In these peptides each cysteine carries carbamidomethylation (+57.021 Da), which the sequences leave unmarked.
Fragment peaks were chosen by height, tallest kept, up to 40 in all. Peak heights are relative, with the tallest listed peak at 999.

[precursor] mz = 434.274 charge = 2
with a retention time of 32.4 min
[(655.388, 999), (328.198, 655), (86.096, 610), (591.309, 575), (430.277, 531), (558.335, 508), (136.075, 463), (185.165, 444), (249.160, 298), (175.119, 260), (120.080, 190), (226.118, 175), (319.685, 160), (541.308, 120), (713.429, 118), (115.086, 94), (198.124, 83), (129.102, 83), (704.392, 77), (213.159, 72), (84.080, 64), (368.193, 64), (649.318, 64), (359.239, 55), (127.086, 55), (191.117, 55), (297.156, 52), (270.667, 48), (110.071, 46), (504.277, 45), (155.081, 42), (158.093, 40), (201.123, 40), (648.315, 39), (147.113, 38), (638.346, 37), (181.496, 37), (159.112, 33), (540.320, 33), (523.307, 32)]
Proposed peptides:
1) LVPQAALR: 99%
Formula: C39H70N12O10 | Calculated mass: 866.5338 Da | Intensity explained: 65% | Bonds covered: 5 of 7 | Protein: cAMP-dependent protein kinase (TGME49_209985, S8GK81) | Position in protein: 541-548
Annotation:
175.119  y1 +R
359.239  y3 +AL
430.277  y4 +A
558.335  y5 +Q
655.388  y6 +P
328.198  y6²⁺
213.159  b2 +LV
158.093  y1-NH3
541.308  y5-NH3
319.685  y6-NH3²⁺
185.165  a2
198.124  internal PQ-CO
226.118  internal PQ
297.156  internal PQA
368.193  internal PQAA
86.096  imm(L/I)

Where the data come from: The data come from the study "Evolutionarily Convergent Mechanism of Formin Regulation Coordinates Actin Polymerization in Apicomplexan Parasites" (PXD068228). Species: Toxoplasma gondii ME49. Recorded for this sample: strain: ME49; extract: in-gel tryptic digest. Enzyme: trypsin. The mass spectrometer used for acquisition was Orbitrap Eclipse.